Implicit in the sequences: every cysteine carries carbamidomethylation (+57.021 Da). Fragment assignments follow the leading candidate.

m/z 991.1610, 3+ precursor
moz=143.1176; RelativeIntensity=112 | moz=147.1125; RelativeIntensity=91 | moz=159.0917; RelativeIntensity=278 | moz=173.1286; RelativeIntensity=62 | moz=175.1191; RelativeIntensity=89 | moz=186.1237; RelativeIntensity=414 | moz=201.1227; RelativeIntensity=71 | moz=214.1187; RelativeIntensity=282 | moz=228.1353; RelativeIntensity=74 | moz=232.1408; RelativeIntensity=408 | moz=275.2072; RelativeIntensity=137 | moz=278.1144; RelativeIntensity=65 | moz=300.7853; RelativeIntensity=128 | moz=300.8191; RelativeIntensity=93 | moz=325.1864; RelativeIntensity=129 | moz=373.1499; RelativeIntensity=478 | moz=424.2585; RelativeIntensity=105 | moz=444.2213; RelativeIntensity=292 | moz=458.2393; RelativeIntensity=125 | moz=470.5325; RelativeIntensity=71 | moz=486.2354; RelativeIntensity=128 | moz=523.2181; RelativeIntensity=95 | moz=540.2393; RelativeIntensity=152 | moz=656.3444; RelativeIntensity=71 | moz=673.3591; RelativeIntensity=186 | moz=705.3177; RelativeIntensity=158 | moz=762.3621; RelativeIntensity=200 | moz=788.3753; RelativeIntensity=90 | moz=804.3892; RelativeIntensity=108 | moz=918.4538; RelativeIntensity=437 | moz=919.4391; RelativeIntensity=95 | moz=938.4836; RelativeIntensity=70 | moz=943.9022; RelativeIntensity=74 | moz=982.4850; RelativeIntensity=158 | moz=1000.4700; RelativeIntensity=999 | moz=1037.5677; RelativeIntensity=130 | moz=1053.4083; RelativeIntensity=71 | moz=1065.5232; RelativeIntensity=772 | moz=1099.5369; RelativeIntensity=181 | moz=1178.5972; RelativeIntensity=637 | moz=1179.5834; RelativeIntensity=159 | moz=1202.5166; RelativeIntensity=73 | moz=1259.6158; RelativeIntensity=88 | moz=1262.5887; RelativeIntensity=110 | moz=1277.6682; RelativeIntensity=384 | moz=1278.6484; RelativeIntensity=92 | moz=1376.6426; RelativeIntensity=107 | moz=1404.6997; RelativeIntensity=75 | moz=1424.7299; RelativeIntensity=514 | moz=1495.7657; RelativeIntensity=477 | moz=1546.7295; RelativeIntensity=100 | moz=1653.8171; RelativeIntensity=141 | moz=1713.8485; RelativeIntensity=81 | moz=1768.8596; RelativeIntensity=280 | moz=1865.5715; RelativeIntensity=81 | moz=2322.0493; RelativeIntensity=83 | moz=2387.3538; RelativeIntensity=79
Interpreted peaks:
- immonium W, 159.0917
- y1, 175.1191
- internal GAV, 228.1353
- y2, 232.1408
- internal PGAV, 325.1864
- b3, 373.1499
- internal PGAVV, 424.2585
- y4, 444.2213
- a4, 458.2393
- b4, 486.2354
- y6-NH3, 656.3444
- y6, 673.3591
- y7, 788.3753
- y9, 1000.4700
- b10, 1037.5677
- y10, 1099.5369
- y22²⁺, 1179.5834
- y11, 1262.5887
- y12, 1376.6426
- y14, 1546.7295
First choice: GEWIKPGAVVIDCGINYVPDDTKPN[Deamidated]GR
Confidence in the match: confident, 99%
Modifications: deamidation on N25
Formula: C131H203N35O42S
Precursor mass error: +2.2 ppm
Backbone bonds with an ion: 14 of 26
Organism: Rattus norvegicus

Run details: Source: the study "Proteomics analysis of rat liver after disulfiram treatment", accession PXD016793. Sample organism: Rattus norvegicus. The study asks how long-term dietary disulfiram changes the liver proteome in relation to its anti-obesity effects. Male Sprague-Dawley rats were fed standard diet alone or supplemented with a low or high dose of disulfiram for 12 weeks (8 per group). Livers were analysed by label-free proteomics. Experimental condition: strain: Sprague-Dawley; material: liver; treatment: disulfiram; dose: 100 mg/kg body weight; medium: standard diet; time: 12 weeks. The digest was prepared with trypsin. For these measurements the instrument was Q Exactive and fragmentation was done by HCD.